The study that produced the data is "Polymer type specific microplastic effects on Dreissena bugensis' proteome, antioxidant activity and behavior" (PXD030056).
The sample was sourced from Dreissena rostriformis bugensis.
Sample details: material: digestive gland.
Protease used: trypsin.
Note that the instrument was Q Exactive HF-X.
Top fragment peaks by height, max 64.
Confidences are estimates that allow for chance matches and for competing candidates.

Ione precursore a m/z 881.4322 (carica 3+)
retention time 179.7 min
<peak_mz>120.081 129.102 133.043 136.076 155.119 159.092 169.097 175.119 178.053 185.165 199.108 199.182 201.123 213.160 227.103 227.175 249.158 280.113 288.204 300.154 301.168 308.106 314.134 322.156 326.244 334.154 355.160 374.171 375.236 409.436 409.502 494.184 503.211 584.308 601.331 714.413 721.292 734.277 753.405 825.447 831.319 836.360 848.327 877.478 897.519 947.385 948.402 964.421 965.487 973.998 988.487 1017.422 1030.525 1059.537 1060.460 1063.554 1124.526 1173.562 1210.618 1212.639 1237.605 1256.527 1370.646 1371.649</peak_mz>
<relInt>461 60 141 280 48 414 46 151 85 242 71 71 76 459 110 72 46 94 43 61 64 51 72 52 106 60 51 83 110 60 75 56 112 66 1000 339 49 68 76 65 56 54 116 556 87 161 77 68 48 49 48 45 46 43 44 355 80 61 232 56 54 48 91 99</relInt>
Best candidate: LVIPEFEC[Carbamidomethyl]ANVC[Carbamidomethyl]FWYIPESLR [99%]
Chemical formula: C123H180N28O33S2; Theoretical neutral mass: 2641.2709 Da; Precursor error: +1.5 ppm; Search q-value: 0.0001
Fragment annotation:
| m/z | ion |
|---|---|
| 175.119 | y1 |
| 288.204 | y2 |
| 375.236 | y3 |
| 601.331 | y5 |
| 301.168 | y5(2+) |
| 714.413 | y6 |
| 877.478 | y7 |
| 1063.554 | y8 |
| 1210.618 | y9 |
| 1370.646 | y10 |
| 213.160 | b2 |
| 326.244 | b3 |
| 988.487 | b8 |
| 1173.562 | b10 |
| 584.308 | y5-17 |
| 185.165 | a2 |
| 199.108 | internal PE-28 |
| 201.123 | internal SL |
| 227.103 | internal PE |
| 280.113 | internal C[Carbamidomethyl]F-28 |
| 308.106 | internal C[Carbamidomethyl]F |
| 314.134 | internal PES |
| 334.154 | internal FW |
| 374.171 | internal PEF |
| 494.184 | internal C[Carbamidomethyl]FW |
| 503.211 | internal PEFE |
| 734.277 | internal PEFEC[Carbamidomethyl]A |
| 120.081 | imm(F) |
| 133.043 | imm(C(cam)) |
| 136.076 | imm(Y) |
| 159.092 | imm(W) |
| 1371.649 | y10 isotope |